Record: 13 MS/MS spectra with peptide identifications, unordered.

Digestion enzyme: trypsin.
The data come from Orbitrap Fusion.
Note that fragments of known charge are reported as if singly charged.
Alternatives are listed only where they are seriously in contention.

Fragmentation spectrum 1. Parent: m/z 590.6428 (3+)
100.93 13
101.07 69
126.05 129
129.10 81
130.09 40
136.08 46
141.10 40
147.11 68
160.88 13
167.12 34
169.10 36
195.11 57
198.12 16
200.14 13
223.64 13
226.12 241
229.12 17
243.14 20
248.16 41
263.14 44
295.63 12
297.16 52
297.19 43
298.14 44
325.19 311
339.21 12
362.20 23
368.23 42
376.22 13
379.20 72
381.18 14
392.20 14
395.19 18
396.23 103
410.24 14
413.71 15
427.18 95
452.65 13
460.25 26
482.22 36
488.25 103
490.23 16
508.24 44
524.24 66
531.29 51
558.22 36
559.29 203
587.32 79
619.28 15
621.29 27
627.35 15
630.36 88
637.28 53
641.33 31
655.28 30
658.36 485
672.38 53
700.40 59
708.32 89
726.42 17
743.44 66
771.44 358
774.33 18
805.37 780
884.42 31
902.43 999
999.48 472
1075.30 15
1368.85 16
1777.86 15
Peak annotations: imm. Q 101.07; y1-H2O 129.10; y1-NH3 130.09; imm. Y 136.08; a2 141.10; y1 147.11; PP-CO internal 167.12; b2 169.10; PP internal 195.11; PQ-CO internal 198.12; PQ internal 226.12; y2 248.16; VY internal 263.14; b3 297.16; PAE internal 298.14; PQV internal 325.19; a4 368.23; YVL internal 376.22; y3 379.20; PPAE internal 395.19; b4 396.23; PAEE internal 427.18; PQVY internal 488.25; y4-H2O 490.23; y4 508.24; PPAEE internal 524.24; a5 531.29; PAEEM internal 558.22; b5 559.29; PQVYV internal 587.32; y5-H2O 619.28; PPPAEE internal 621.29; a6 630.36; y5 637.28; b6-NH3 641.33; PPAEEM internal 655.28; b6 658.36; PQVYVL internal 700.40; y6 708.32; a7 743.44; b7 771.44; y7 805.37; y8-H2O 884.42; y8 902.43; y9 999.48
Top candidate: APQVYVLPPPAEEMTK
Certainty: very high, 99%

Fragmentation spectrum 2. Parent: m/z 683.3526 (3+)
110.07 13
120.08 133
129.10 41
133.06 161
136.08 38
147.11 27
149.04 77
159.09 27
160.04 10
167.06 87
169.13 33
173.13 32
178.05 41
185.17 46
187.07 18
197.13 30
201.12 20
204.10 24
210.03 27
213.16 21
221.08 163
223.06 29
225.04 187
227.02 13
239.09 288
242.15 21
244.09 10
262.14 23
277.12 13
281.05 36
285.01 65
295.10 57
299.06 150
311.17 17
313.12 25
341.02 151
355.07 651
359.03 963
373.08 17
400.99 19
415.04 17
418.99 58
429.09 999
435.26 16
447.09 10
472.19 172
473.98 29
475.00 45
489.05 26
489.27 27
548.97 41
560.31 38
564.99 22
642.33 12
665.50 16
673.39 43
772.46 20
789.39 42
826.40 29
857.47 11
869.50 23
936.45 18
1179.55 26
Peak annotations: imm. F 120.08; y1-H2O 129.10; y1 147.11; y2 262.14; y9++ 435.26; y5 489.27; y6 560.31; b6 642.33; y7 673.39; y8 772.46; b7 789.39; y9 869.50; b8 936.45; b10 1179.55
Top candidate: AIRDGEFFENPVIAGAVDK
Certainty: high, 90%

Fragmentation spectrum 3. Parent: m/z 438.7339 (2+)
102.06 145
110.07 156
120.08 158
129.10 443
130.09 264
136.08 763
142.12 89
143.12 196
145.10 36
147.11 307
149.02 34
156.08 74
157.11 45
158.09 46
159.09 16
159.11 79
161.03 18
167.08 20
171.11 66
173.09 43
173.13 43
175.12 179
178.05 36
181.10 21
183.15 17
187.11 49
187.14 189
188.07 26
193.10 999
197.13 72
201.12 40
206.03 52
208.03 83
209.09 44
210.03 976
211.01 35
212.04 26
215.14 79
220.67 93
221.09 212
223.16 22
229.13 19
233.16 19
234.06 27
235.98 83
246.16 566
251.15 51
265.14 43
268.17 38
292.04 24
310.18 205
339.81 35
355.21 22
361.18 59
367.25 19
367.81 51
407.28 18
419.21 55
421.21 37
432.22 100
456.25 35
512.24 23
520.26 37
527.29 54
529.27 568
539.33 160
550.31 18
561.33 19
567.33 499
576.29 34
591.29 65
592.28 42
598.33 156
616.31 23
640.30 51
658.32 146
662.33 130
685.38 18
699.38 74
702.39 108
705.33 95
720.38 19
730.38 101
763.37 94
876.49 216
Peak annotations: y1-H2O 157.11; y1-NH3 158.09; y1 175.12; a2 187.14; b2-H2O 197.13; b2 215.14; b3-H2O 268.17; y3-CH4SO 355.21; y3 419.21; y4-CH4SO 456.25; y4 520.26; y5 591.29; y6 662.33; y7-CH4SO 699.38; y7 763.37
Top candidate: ITAATPM(+15.99)R
Certainty: high, 90%

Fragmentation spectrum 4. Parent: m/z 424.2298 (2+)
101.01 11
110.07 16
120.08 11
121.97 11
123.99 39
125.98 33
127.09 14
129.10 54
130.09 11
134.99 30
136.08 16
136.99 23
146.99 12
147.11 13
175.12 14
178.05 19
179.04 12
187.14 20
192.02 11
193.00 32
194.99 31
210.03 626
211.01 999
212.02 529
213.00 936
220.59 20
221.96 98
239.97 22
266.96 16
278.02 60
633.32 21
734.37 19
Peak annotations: y1 175.12; a2 187.14; y5 633.32; y6 734.37
Top candidate: ITDTEIR
Certainty: high, 90%

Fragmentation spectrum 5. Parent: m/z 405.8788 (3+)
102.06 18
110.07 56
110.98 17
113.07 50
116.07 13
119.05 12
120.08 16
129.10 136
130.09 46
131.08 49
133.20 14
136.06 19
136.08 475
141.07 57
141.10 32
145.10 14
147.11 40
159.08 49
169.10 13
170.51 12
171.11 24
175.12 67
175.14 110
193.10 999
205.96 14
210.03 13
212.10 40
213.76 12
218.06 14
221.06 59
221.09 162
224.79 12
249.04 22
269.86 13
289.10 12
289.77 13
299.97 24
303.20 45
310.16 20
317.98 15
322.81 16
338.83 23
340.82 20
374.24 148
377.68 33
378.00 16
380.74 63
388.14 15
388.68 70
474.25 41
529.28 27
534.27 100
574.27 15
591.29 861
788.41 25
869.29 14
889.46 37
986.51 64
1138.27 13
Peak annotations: imm. E 102.06; y1-H2O 129.10; y1-NH3 130.09; a2 131.08; b2-H2O 141.07; y1 147.11; b2 159.08; b3-H2O 212.10; y4 474.25; y10++ 529.28; y7 788.41; y8 889.46; y9 986.51
Top candidate: GTAPTGEKPTEK
Certainty: high, 90%

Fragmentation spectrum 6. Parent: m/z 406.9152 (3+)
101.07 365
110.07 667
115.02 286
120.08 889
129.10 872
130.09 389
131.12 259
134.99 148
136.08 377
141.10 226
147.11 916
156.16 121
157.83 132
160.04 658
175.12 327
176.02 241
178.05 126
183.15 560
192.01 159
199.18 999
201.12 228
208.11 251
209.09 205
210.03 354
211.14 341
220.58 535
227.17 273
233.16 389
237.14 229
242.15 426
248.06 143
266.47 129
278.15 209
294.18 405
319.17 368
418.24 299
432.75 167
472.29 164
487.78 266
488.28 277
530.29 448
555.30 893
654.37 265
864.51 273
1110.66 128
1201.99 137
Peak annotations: imm. Q 101.07; imm. H 110.07; y1 175.12; a2 199.18; b2 227.17; y5++ 278.15; y3 319.17; y4 418.24; y8++ 432.75; y9-H2O++ 487.78; y9-NH3++ 488.28; y5 555.30; y6 654.37; y8 864.51
Top candidate: LLQPLVHVSGR
Certainty: very high, 99%

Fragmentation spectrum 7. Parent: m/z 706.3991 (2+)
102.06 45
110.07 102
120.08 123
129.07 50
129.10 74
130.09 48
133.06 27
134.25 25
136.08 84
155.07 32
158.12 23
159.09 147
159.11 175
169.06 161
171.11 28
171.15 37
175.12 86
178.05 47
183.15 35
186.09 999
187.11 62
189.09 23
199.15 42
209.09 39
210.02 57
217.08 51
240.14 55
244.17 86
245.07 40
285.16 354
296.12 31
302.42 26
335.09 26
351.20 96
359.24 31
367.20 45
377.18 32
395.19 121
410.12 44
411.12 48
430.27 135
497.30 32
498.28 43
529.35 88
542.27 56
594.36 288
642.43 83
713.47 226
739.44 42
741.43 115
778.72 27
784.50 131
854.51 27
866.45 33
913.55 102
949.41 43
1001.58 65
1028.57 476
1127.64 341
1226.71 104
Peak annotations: imm. E 102.06; b2-NH3 169.06; VA internal 171.11; VV-CO internal 171.15; y1 175.12; b2 186.09; VV internal 199.15; DE-CO internal 217.08; DE internal 245.07; b3 285.16; y3 359.24; b4-NH3 367.20; y4 430.27; y5 529.35; y6 642.43; y7 713.47; y8 784.50; y9 913.55; y10 1028.57; y11 1127.64; y12 1226.71
Top candidate: GQVVDEAALVAALR
Certainty: very high, 99%

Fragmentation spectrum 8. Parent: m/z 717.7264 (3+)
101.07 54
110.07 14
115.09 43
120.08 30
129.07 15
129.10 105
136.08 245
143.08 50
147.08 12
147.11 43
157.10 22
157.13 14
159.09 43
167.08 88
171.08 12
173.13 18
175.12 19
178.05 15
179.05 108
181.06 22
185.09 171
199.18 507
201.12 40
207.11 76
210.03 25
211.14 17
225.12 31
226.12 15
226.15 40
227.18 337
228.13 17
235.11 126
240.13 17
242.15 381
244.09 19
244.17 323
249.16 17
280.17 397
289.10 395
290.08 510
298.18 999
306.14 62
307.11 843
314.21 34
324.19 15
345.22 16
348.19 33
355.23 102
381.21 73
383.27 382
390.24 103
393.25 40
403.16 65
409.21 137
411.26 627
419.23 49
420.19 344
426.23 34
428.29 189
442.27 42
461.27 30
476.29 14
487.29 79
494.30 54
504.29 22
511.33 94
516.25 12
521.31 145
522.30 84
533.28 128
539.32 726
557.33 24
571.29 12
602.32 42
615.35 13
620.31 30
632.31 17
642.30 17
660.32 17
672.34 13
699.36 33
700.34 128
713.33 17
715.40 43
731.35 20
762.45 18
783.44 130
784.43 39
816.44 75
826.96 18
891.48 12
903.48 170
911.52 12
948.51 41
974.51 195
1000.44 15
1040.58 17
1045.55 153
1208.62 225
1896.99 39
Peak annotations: a2 115.09; y1-H2O 129.10; b2 143.08; y1 147.11; y2-H2O 226.15; y2 244.17; y6 615.35; y14++ 762.45; y8 783.44; y15++ 826.96; y16++ 891.48; y9 911.52; y17++ 948.51; y10 1040.58
Top candidate: AALNEELEKIEKPAGISNPK
Certainty: high, 90%

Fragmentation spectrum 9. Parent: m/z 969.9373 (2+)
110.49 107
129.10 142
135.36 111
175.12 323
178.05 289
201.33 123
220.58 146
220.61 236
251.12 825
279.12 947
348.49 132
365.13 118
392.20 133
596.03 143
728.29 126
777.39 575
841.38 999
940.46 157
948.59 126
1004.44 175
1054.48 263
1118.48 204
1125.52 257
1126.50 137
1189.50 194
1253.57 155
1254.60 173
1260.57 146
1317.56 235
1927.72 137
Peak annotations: y1 175.12; a2 251.12; b2 279.12; b3 392.20; y7-CH4SO 777.39; y7 841.38; y8 1004.44; y9 1118.48; y11 1260.57; y12 1317.56
Top candidate: MFITEGAANYPSM(+15.99)TAYR
Certainty: very high, 99%

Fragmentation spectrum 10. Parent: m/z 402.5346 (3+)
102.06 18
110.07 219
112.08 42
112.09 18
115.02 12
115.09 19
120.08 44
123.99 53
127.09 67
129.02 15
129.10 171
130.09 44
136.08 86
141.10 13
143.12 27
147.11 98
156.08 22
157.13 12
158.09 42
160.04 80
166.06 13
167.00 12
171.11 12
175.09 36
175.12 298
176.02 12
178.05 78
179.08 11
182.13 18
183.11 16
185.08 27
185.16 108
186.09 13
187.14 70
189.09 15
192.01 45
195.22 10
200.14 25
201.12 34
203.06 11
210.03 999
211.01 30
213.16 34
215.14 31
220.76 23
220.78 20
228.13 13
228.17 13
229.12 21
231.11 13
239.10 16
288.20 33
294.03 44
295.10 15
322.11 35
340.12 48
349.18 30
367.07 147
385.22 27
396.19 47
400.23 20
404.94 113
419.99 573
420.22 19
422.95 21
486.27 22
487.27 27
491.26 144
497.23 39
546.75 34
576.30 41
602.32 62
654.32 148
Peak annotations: imm. H 110.07; imm. R-NH3 112.09; imm. Y 136.08; y1-NH3 158.09; y1 175.12; a2 185.16; b2 213.16; SDH-H2O internal 322.11; SDH internal 340.12; y3 349.18; y7++ 396.19; y4 420.22; y5 491.26; y9++ 497.23; y10++ 546.75; y6 654.32
Top candidate: IVSDHYAASSR
Certainty: very high, 99%

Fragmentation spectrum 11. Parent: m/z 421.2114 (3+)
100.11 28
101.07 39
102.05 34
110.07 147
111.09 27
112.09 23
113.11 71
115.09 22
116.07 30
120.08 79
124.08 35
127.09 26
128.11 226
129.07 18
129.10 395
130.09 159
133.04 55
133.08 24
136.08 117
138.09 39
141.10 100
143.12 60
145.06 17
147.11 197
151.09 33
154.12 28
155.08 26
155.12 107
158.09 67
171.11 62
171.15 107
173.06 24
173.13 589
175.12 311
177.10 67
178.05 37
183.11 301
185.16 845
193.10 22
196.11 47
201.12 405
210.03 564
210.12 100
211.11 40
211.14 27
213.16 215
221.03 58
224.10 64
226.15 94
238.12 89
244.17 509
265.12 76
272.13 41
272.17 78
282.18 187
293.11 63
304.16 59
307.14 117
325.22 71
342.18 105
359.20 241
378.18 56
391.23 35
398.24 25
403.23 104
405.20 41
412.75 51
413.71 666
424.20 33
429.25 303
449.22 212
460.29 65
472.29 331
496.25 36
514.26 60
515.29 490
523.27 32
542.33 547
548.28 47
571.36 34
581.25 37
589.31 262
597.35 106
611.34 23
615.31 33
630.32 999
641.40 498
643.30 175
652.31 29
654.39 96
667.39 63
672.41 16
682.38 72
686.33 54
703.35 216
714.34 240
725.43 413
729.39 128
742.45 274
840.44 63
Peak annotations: a1 102.05; imm. R-NH3 112.09; y1-H2O 129.10; y1-NH3 130.09; imm. C(cam) 133.04; y1 147.11; y2 307.14; y3 378.18; y4 449.22; b4-H2O 496.25; b4 514.26; y5 548.28; a5 615.31; b5 643.30; b6 714.34
Top candidate: ERLDEAVAAC(+57.02)K
Certainty: high, 90%

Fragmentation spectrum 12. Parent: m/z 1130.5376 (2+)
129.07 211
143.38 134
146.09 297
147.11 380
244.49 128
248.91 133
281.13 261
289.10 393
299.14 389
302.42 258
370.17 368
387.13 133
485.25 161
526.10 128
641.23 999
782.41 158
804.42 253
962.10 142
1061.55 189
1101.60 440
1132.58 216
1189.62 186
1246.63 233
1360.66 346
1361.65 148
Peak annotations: GA internal 129.07; y1 147.11; b2 289.10; PSN internal 299.14; b6-NH3 641.23; y6 804.42; y9 1061.55; y10 1132.58; y11 1189.62; y12 1246.63; y13 1360.66
Top candidate: QC(+57.02)PSNALENGGAGSITEQWLK
Certainty: high, 90%

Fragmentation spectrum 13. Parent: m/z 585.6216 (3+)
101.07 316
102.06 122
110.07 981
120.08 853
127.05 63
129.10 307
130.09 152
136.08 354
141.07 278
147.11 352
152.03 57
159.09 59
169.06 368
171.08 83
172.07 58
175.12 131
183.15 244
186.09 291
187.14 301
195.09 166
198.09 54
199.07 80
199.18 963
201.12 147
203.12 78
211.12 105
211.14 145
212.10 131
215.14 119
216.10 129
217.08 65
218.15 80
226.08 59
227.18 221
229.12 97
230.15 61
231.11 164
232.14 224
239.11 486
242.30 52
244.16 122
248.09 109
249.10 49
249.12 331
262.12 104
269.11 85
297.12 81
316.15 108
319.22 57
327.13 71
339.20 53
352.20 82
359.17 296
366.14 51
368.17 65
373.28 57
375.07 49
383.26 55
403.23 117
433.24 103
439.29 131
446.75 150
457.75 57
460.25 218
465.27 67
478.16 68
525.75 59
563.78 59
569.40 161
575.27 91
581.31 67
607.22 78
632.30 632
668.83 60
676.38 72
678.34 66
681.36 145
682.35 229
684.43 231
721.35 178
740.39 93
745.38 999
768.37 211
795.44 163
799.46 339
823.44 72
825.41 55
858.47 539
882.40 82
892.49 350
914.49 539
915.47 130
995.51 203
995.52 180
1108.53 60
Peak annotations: imm. Q 101.07; imm. E 102.06; imm. H 110.07; b2-NH3 169.06; y1 175.12; b2 186.09; y2 232.14; b3-NH3 297.12; SEV internal 316.15; VMH internal 368.17; y4 460.25; y10++ 563.78; y5 575.27; y6 632.30; y12-H2O++ 668.83; y13++ 721.35; y7 745.38; y8 858.47; y9 995.52
Top candidate: ANQSEVMHIIGDVEGR
Certainty: very high, 99%